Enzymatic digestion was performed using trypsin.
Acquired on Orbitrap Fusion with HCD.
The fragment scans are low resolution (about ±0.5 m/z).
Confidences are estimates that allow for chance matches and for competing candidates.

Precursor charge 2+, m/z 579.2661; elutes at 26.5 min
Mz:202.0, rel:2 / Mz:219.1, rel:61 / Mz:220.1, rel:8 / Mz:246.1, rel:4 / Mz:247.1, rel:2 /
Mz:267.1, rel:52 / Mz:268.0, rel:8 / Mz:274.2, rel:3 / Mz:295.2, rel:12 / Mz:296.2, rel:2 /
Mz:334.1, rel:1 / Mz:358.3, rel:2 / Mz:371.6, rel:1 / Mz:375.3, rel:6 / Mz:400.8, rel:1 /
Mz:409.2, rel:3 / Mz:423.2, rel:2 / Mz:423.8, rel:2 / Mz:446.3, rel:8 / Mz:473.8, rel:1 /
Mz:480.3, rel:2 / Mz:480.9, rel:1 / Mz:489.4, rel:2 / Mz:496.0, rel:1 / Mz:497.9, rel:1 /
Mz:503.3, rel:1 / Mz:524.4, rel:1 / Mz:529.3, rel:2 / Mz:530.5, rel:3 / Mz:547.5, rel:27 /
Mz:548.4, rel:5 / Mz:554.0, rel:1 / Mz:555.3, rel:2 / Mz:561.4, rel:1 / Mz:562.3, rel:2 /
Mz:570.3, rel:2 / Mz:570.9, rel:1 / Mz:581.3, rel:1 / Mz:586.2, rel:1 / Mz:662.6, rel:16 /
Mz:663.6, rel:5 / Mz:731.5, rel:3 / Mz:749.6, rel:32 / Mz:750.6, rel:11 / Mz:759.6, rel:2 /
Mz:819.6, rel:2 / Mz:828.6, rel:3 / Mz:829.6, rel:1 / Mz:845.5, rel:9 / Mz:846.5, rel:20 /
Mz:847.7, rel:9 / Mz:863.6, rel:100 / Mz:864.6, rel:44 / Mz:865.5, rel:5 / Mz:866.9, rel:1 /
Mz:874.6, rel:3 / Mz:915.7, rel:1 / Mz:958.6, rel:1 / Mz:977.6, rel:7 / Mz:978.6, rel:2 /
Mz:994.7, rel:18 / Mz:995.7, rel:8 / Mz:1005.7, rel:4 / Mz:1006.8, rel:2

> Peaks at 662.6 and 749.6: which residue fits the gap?
That is a gap of 87.0, so it matches serine (S) (residue mass 87.0).

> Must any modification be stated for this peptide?
No modification to report.

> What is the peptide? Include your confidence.
YMNSDTATVR [0.99]

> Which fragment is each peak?
a2 267.1 | b2 295.2 | y3-NH3 358.3 | y3 375.3 | b3 409.2 | y4 446.3 | y5-NH3 530.5 | y5 547.5 | y5 13C 548.4 | y6 662.6 | y6 13C 663.6 | y7-H2O 731.5 | y7 749.6 | y7 13C 750.6 | y8-H2O 845.5 | y8-NH3 846.5 | y8-NH3 13C 847.7 | y8 863.6 | y8 13C 864.6 | y9-NH3 977.6 | y9-NH3 13C 978.6 | y9 994.7 | y9 13C 995.7

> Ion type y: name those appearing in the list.
y3, y4, y5, y6, y7, y8 and y9.

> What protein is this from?
Probable xyloglucan endotransglucosylase/hydrolase protein 6 (XTH6, Q8LF99), residues 99 to 108 (shared; other genes: 3).